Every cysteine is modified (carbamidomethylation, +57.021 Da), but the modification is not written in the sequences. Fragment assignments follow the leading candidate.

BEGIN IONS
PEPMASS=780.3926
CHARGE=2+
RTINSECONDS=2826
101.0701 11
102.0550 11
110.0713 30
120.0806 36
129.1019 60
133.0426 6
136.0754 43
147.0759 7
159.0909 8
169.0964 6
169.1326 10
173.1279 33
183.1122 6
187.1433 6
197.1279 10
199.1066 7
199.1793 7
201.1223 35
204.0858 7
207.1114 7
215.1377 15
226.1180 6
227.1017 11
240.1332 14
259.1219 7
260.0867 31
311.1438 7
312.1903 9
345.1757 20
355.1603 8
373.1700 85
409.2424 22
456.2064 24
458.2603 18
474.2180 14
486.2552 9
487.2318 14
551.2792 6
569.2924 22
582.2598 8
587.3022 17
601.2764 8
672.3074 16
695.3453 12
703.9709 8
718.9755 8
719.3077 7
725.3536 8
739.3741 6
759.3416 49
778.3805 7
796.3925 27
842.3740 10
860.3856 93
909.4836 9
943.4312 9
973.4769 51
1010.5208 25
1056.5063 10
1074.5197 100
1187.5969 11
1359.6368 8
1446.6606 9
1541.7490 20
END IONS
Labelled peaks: 487.2318 (y4); 601.2764 (y5 +N); 672.3074 (y6 +A); 759.3416 (y7 +S); 860.3856 (y8 +T); 973.4769 (y9 +L); 1074.5197 (y10 +T); 1187.5969 (y11 +I); 1359.6368 (y13 +GD); 1446.6606 (y14 +S); 201.1223 (b2 +IS); 373.1700 (b4 +GD); 486.2552 (b5 +I); 587.3022 (b6 +T); 215.1377 (y2-CH4SO); 695.3453 (y7-CH4SO); 796.3925 (y8-CH4SO); 842.3740 (y8-H2O); 1010.5208 (y10-CH4SO); 183.1122 (b2-H2O); 240.1332 (b3-H2O); 355.1603 (b4-H2O); 569.2924 (b6-H2O); 1056.5063 (b11-NH3); 173.1279 (a2); 345.1757 (a4); 458.2603 (a5); 260.0867 (internal-SGD); 110.0713 (H immonium)
Leading candidate: ISGDITLTSANHAM[+15.9949]I
Confidence: near certain, 98%
Not ruled out: none
Modifications: oxidation on M14
Elemental formula: C65H110N18O24S
Monoisotopic mass: 1558.7661 Da
Error: +2.9 ppm
Matched intensity: 64%
Backbone bonds with an ion: 10 of 14
Protein: Galectin-3 (Lgals3, P16110)
Measured neutral mass: 1558.771 Da
Order not shown by the fragments: G3-D4, H12-I15

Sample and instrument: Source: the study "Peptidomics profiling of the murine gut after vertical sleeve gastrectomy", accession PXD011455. Sample species: Mus musculus. Sample conditions: extract: 80% acetonitrile supernatant, HLB solid phase extraction, reduced and alkylated peptides. Data were acquired on peptides that had not been treated with a protease. Spectra from Q Exactive.